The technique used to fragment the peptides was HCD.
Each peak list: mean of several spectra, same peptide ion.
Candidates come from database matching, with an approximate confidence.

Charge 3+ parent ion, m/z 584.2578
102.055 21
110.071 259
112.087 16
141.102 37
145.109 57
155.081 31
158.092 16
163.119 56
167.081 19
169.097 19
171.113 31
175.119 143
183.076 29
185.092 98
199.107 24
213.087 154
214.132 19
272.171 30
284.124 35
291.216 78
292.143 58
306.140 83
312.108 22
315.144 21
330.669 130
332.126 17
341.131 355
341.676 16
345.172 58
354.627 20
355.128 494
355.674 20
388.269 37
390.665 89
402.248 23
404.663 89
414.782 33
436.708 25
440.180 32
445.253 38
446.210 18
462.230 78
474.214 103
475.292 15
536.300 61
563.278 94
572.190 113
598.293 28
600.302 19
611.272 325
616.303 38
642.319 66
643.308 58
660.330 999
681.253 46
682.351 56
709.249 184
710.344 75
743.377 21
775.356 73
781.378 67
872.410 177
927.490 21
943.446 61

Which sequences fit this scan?
(itraq4)-S(ph)MEHVAPDPTGTER (99%)

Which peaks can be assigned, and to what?
102.055: imm(E), 110.071: imm(H), 112.087: imm(R-NH3), 141.102: internal-AP-CO, 145.109: tag ion, 158.092: y1-NH3, 169.097: internal-AP, 171.113: internal-VA, 175.119: y1, 185.092: internal-PD-CO, 199.107: internal-PT, 213.087: internal-PD, 284.124: internal-APD, 306.140: b4-H3PO4++, 312.108: b1, 330.669: y6++, 345.172: b2-H3PO4, 355.128: b4++, 355.674: b5-H3PO4++, 404.663: b5++, 436.708: y8++, 440.180: b6++, 462.230: y4, 474.214: b3-H3PO4, 563.278: y5, 572.190: b3, 611.272: b4-H3PO4, 642.319: y6-H2O, 643.308: y6-NH3, 660.330: y6, 681.253: a4, 709.249: b4, 710.344: b5-H3PO4, 775.356: y7, 781.378: b6-H3PO4, 872.410: y8, 943.446: y9

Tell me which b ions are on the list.
b1, b3, b4, b5 and b6.

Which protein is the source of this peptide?
RB1-inducible coiled-coil protein 1 (Rb1cc1, Q9ESK9), residues 261 to 274.

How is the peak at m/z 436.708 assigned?
The peak at m/z 436.708 is the ion y8++, which here means the last 8 residues (PDPTGTER), charge 2+.